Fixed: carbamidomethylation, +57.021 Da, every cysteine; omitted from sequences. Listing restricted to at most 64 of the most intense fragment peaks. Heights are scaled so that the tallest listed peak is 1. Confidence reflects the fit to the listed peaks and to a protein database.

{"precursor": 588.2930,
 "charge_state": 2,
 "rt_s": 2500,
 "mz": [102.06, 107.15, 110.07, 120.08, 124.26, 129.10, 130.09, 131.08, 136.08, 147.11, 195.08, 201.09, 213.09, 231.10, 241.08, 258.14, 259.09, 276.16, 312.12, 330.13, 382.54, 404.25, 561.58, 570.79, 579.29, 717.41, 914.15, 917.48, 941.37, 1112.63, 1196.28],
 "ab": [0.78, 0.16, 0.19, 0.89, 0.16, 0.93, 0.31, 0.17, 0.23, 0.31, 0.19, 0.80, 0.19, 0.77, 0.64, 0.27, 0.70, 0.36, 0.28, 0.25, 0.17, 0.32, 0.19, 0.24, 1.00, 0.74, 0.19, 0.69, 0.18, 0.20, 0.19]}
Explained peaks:
a(1) 102.06
y(1)-H2O 129.10
y(1)-NH3 130.09
y(1) 147.11
int. EA 201.09
a(2) 231.10
b(2)-H2O 241.08
y(2)-H2O 258.14
b(2) 259.09
y(2) 276.16
b(3)-H2O 312.12
b(3) 330.13
y(3) 404.25
prec-H2O++ 579.29
y(6) 717.41
Hits: {"EEAEEALKEK": 0.99}
PTMs: none; Elemental formula: C49H82N12O21; Calculated mass: 1174.5717 Da; Mass error: -0.3 ppm; Intensity explained: 67%; Bonds covered: 6 of 9; From protein: Serrate RNA effector molecule homolog (SRRT, Q9BXP5); Protein positions: 384-393; Organism: Homo sapiens

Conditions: Taxon: Homo sapiens. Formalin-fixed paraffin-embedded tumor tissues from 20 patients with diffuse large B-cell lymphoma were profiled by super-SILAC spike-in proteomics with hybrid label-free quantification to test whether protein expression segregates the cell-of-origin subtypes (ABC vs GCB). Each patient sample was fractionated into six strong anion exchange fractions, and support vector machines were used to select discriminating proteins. Recorded for this sample: material: formalin-fixed paraffin-embedded tumor tissue; clinical group: diffuse large B-cell lymphoma; mixed: patient tumor and super-SILAC cell line standard; extract: tryptic peptides, strong anion exchange fractionation. Protein cleavage by trypsin. The experiment used HCD for fragmentation.